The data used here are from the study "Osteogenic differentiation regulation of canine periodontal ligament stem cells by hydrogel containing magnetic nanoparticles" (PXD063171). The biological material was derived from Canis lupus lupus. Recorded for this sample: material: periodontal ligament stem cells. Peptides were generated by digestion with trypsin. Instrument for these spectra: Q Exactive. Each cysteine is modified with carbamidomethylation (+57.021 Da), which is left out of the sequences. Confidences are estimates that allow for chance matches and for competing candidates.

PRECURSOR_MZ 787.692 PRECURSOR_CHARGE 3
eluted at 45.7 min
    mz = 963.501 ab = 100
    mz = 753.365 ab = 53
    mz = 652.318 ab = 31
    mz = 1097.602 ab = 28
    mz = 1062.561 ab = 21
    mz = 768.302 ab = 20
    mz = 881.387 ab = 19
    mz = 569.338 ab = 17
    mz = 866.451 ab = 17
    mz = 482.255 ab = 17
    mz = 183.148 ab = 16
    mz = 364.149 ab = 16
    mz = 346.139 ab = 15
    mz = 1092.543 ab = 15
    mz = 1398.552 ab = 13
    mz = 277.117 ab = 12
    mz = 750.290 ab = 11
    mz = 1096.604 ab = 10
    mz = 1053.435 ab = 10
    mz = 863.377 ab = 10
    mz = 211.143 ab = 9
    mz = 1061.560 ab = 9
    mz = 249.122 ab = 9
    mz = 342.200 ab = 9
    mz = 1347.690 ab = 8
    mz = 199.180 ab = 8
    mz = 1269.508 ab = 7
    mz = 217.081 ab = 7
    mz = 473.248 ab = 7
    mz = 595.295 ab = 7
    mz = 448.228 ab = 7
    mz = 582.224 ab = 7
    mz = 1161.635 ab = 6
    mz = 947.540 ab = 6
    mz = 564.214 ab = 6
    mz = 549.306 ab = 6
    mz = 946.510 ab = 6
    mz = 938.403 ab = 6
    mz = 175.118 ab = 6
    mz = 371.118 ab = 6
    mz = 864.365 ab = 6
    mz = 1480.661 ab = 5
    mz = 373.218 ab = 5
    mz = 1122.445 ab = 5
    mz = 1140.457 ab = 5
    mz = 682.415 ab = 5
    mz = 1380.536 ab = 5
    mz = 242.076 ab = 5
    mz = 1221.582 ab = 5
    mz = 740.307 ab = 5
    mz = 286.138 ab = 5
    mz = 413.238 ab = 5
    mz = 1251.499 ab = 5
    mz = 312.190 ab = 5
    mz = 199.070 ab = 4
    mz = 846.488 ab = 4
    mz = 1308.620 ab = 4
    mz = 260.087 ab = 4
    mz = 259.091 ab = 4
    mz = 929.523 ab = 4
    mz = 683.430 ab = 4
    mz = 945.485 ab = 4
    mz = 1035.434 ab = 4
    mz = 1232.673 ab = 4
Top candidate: EGGHSNWLGDSEEPLTGFSWR
Match confidence: 0.99
Modified residues: none; Chemical formula: C104H145N29O35; Cleavages seen: 14 of 20; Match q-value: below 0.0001; From protein: Atlastin GTPase 3 (ATL3, A0A8C0RFK5); Organism: Canis lupus; Residues whose order the peaks leave open: E1-N6, S19-W20
Interpreted peaks:
y1 175.118
y3 448.228
y4 595.295
y5 652.318
y6 753.365
y7 866.451
y8 963.501
y8++ 482.255
y9 1092.543
y10 1221.582
y11 1308.620
y13 1480.661
b6 582.224
b7 768.302
b8 881.387
b9 938.403
b10 1053.435
b11 1140.457
b12 1269.508
b13 1398.552
y8-H2O 945.485
y8-H2O++ 473.248
b6-H2O 564.214
b7-H2O 750.290
b8-H2O 863.377
b8-NH3 864.365
b12-H2O 1251.499
b13-H2O 1380.536
a7 740.307
internal PL-CO 183.148
internal SE-H2O 199.070
internal PL 211.143
internal SE 217.081
internal GDS-H2O 242.076
internal EE 259.091
internal GDS 260.087
internal LGD 286.138
internal PLT 312.190
Further peaks fit a co-eluting peptide: LLDAVDTYIPVPTR/2 at m/z 786.94, with b3 342.200, y3 373.218, b4 413.238, y5 569.338, y9 1061.560